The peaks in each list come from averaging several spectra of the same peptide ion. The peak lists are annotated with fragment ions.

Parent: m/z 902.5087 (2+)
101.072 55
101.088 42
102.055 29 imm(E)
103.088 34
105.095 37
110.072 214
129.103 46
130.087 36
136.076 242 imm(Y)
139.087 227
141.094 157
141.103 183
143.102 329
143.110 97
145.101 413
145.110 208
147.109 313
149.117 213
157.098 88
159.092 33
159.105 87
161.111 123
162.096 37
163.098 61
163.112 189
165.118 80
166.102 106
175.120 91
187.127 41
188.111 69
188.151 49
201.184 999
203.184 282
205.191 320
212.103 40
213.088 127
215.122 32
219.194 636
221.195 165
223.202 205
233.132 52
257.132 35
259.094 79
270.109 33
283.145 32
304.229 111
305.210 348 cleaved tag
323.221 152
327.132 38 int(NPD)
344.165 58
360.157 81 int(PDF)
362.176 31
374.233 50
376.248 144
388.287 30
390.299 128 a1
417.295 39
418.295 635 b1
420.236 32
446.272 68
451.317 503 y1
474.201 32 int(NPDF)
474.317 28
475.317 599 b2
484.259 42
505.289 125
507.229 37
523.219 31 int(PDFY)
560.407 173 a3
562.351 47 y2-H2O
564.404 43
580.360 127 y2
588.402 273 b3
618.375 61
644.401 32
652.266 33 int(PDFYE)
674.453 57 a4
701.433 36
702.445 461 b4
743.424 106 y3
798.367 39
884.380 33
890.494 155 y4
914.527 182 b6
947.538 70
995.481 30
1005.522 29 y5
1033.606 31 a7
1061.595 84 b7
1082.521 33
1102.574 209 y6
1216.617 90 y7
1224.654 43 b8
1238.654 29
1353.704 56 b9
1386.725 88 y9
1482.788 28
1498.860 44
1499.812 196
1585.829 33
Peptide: (+304.21)-LGINPDFYEK(+304.21)
Confidence: 99%
Chemical formula: C70[13C]14H130N18[15N]2O23
Theoretical neutral mass: 1803.0028 Da
Cleavages seen: 9 of 9
Protein's organism: Escherichia coli
Stretches of unproven order: none

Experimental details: Organism of origin: Escherichia coli. The technique used to fragment the peptides was HCD.